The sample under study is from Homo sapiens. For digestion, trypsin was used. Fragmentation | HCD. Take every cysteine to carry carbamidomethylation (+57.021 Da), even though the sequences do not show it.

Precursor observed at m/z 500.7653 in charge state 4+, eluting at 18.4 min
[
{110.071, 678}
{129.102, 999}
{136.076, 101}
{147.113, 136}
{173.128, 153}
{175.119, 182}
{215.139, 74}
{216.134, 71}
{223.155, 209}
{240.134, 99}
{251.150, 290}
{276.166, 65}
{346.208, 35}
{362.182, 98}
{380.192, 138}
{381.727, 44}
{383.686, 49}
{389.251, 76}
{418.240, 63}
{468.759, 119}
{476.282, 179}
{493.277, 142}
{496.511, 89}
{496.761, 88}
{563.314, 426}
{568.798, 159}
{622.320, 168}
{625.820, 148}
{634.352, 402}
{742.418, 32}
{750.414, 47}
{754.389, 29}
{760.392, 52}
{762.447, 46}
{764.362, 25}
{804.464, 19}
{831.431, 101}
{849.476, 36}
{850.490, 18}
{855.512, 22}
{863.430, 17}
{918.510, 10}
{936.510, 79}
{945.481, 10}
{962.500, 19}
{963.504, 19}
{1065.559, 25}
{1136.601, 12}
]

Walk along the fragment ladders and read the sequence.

The neutral mass of the precursor (m/z 500.7653, 4+) is 1999.032 Da.

y ladder (C-terminus first), start = water + proton (19.018):
y1 175.119: +156.101 = R
y2 276.166: +101.047 = T
y3 389.251: +113.085 = L/I
y4 476.282: +87.031 = S
y5 563.314: +87.032 = S
y6 634.352: +71.038 = A
y7 762.447: +128.095 = K
y8 849.476: +87.029 = S
y9 936.510: +87.034 = S
y10 1065.559: +129.049 = E
What is left from the last y ion to MH+: 934.48 = a gap of unknown composition

b ions read from the N-terminal end; the starting point is a proton (1.007):
b2 251.150: +250.143 = a gap that fits H + L/I (order open)
b3 380.192: +129.042 = E
b4 493.277: +113.085 = L/I
b5 622.320: +129.043 = E
b6 750.414: +128.094 = K

Given the precursor mass, the b ion at 750.414 and the y ion at 1065.559 break bonds that are 185.07 apart: a gap that fits A + N, or G + Q (order open)

That gives <gap 250.143>ELEK<gap 185.07>ESSKASSLTR; these steps do not settle the rest. Mass does not tell L from I, so L stands for either.

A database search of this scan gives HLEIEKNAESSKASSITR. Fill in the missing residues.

250.143 = HL (calculated 250.143)
185.07 = NA (calculated 185.080)
Whole peptide: calculated 1999.033 Da, measured 1999.032.

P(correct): 0.99
Fragment matches:
m/z 110.071: immonium H
m/z 563.314: y5
m/z 634.352: y6
m/z 251.150: b2
m/z 223.155: a2
m/z 175.119: y1
m/z 476.282: y4
m/z 622.320: b5
m/z 568.798: y11(2+)
m/z 625.820: y12(2+)
m/z 493.277: b4
m/z 380.192: b3
m/z 468.759: y9(2+)
m/z 362.182: b3-H2O
m/z 496.511: precursor-NH3(4+)
m/z 496.761: precursor-NH3(4+)+i
m/z 936.510: y9
m/z 389.251: y3
m/z 215.139: IT internal
m/z 216.134: SK internal
m/z 276.166: y2
m/z 750.414: b6
m/z 762.447: y7
m/z 381.727: y7(2+)
m/z 849.476: y8
m/z 754.389: y14(2+)
m/z 1065.559: y10